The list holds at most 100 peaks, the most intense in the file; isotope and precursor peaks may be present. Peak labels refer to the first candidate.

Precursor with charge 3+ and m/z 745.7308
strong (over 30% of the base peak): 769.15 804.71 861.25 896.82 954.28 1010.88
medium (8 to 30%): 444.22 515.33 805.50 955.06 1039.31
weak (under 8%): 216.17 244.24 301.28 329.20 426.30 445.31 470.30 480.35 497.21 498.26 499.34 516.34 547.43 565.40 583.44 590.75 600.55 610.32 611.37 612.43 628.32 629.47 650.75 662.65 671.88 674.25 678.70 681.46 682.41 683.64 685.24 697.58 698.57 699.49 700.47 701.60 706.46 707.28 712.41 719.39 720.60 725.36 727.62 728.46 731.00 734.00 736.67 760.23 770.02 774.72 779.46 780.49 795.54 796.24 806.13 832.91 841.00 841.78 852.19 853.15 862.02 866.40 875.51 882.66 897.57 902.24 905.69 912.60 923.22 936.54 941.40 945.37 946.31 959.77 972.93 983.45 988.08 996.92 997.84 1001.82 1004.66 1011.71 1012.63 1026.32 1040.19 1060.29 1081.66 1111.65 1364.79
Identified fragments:
301.28  a3
329.20  b3
426.30  b4-H2O
444.22  b4
445.31  b4 M+1
497.21  b5-H2O
515.33  b5
516.34  b5 M+1
610.32  b6-H2O
699.49  b7
700.47  b7 M+1
720.60  y14 2+
769.15  y15 2+
804.71  y16 2+
852.19  y17-H2O 2+
861.25  y17 2+
896.82  y18 2+
954.28  y19 2+
1010.88  y20 2+
1039.31  y21 2+
Rank 1: (cam)-TGIDALAPALGSVHGPYKGEPK
Confidence in the match: toss-up, 40%
Neutral mass: 2234.171 Da

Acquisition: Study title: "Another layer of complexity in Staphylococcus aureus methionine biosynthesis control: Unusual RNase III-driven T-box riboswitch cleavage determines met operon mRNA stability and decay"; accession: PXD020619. Organism: Staphylococcus aureus subsp. aureus str. Newman. Experimental condition: strain: Newman; material: cells; medium: chemically defined medium without methionine; treatment: methionine addition after methionine deprivation; dose: 10 mM methionine; time: 240 min after methionine addition; method: Orbitrap Elite, label-free. Proteolysis was carried out with trypsin. The spectra were recorded with CID fragmentation. Fragment m/z values are accurate only to about 0.5.